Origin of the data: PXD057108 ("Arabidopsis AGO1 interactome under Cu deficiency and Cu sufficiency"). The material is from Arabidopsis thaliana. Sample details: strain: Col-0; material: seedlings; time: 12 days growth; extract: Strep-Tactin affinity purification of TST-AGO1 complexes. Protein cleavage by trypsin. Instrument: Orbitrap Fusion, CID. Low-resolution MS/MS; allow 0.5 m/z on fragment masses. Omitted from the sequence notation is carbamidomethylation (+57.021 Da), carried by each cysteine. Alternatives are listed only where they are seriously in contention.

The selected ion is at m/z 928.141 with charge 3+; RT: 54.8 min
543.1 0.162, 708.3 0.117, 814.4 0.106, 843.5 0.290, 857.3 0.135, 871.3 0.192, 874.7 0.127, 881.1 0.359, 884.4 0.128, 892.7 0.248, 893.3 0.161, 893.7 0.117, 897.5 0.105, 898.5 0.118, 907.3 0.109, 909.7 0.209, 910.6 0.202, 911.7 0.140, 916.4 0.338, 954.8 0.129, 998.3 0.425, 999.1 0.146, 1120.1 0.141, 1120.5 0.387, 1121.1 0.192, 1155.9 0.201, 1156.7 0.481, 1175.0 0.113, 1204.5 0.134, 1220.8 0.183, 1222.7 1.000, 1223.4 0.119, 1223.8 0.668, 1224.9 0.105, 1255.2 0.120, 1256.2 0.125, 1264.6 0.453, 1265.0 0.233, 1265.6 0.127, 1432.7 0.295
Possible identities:
1. AAISESNDSPFKNAKPVEGIFFGTQK - 90%
Mods: none | Elemental formula: C125H192N32O40 | Matched intensity: 37% | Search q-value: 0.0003 | Precursor neutral mass: 2781.401 Da | Order taken from the database: S6-D8, P10-A14, P16-E18, G19-K26
Annotation: 897.5 y8, 1222.7 y11, 954.8 y17^2, 998.3 y18^2, 1155.9 y21^2, 1220.8 y22^2, 814.4 y22^3, 843.5 y23^3, 881.1 y24^3, 1432.7 b14, 857.3 b9-H2O, 1204.5 b23^2 or y11-H2O